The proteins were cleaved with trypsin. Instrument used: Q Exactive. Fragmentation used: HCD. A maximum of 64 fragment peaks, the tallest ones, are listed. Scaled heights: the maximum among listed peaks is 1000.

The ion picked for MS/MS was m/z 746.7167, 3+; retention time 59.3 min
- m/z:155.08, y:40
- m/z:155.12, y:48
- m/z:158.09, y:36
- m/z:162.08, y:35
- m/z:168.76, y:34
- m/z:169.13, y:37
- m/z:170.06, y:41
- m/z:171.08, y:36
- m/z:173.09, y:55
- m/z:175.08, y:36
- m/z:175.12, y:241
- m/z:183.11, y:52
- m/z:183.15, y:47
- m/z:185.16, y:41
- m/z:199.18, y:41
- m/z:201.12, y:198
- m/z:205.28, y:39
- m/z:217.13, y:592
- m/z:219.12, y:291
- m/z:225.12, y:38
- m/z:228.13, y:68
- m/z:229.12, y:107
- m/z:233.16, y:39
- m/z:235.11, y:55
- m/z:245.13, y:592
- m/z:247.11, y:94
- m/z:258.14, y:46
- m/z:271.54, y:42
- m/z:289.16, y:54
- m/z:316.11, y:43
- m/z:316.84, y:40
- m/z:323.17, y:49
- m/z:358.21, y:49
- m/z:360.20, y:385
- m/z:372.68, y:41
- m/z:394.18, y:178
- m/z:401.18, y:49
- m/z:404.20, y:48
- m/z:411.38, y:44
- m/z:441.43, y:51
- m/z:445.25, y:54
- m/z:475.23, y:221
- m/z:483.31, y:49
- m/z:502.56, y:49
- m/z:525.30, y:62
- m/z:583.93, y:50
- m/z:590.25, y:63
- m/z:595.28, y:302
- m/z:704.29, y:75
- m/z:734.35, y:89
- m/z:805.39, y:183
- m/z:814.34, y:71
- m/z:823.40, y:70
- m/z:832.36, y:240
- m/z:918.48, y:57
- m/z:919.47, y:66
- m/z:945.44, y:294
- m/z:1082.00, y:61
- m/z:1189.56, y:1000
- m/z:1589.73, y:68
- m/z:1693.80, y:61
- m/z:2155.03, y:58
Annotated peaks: y1 +R at 175.12; y2 +N at 289.16; y3 +A at 360.20; y4 +D at 475.23; y5 +D at 590.25; y6 +N at 704.29; y7 +Q at 832.36; y8 +L at 945.44; y10 +PF at 1189.56; y10²⁺ at 595.28; b2 +M[Oxidation]V at 247.11; b3 +F at 394.18; b8 at 823.40; y1-NH3 at 158.09; y7-H2O at 814.34; b2-CH4SO at 183.11; b7-H2O at 734.35; b8-H2O at 805.39; b9-H2O at 918.48; a2 at 219.12; internal-AT-H2O at 155.08; internal-AT at 173.09; internal-PF-CO at 217.13; internal-FS at 235.11; internal-PF at 245.13; internal-SVA at 258.14; internal-IPF at 358.21
Peptide: M[Oxidation]VFSVATALIPFLQNDDANR [99%]
Modifications: oxidation on M1
Elemental formula: C99H156N26O31S
Precursor mass error: +5.9 ppm
Intensity explained: 74%
Bond coverage: 12 of 19
Measured neutral mass: 2237.128 Da